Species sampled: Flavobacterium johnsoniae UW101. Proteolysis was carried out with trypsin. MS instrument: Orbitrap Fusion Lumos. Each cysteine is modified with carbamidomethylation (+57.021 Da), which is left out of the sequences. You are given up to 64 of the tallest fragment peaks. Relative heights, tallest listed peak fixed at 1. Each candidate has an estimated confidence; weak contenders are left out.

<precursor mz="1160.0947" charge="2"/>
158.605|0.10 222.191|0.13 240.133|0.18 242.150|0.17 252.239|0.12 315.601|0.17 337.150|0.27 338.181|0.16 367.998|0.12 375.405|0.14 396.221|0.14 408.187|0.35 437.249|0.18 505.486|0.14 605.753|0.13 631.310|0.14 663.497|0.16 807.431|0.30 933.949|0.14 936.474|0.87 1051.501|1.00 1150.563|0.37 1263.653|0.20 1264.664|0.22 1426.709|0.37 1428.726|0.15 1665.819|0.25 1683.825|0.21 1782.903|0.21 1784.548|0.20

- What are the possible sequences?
  IQGPAAVQQYLVN[Deamidated]EIQEVYR
Reliability: 99%

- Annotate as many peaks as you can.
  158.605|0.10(unknown) 222.191|0.13(unknown) 240.133|0.18(int PAA) 242.150|0.17(b2) 252.239|0.12(unknown) 315.601|0.17(unknown) 337.150|0.27(unknown) 338.181|0.16(y2) 367.998|0.12(unknown) 375.405|0.14(unknown) 396.221|0.14(b4) 408.187|0.35(unknown) 437.249|0.18(y3) 505.486|0.14(unknown) 605.753|0.13(unknown) 631.310|0.14(unknown) 663.497|0.16(unknown) 807.431|0.30(y6) 933.949|0.14(unknown) 936.474|0.87(y7) 1051.501|1.00(y8) 1150.563|0.37(y9) 1263.653|0.20(y10) 1264.664|0.22(y10 13C) 1426.709|0.37(y11) 1428.726|0.15(unknown) 1665.819|0.25(unknown) 1683.825|0.21(unknown) 1782.903|0.21(unknown) 1784.548|0.20(unknown)